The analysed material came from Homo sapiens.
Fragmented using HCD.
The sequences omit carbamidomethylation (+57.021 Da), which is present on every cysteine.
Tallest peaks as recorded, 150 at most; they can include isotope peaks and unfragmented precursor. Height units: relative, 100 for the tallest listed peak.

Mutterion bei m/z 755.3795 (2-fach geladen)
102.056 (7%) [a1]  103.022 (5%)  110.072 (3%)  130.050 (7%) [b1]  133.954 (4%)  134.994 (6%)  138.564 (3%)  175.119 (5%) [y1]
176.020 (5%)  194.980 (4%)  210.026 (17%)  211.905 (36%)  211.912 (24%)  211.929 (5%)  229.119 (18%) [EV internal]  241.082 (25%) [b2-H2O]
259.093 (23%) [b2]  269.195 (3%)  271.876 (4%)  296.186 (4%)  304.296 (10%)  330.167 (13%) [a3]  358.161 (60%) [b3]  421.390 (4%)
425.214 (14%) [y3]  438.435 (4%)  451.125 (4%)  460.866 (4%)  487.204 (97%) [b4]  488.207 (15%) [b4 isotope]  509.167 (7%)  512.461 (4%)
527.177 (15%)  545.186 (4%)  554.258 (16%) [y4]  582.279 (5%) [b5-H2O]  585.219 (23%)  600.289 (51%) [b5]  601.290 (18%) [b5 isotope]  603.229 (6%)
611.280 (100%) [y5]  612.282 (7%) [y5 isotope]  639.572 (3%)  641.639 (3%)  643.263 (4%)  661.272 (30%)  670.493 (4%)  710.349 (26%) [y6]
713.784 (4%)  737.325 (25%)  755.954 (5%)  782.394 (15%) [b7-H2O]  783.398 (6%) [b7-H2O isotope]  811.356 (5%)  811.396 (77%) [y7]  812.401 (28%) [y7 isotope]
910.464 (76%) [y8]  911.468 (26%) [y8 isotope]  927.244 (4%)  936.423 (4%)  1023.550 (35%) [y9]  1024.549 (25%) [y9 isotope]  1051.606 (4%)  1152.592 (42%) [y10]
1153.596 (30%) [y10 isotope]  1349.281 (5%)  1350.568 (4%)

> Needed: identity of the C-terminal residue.
Residue: arginine (R).

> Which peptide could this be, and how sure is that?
{"[Acetyl]-SEVEIVTVGESYR": "firm, 99%"}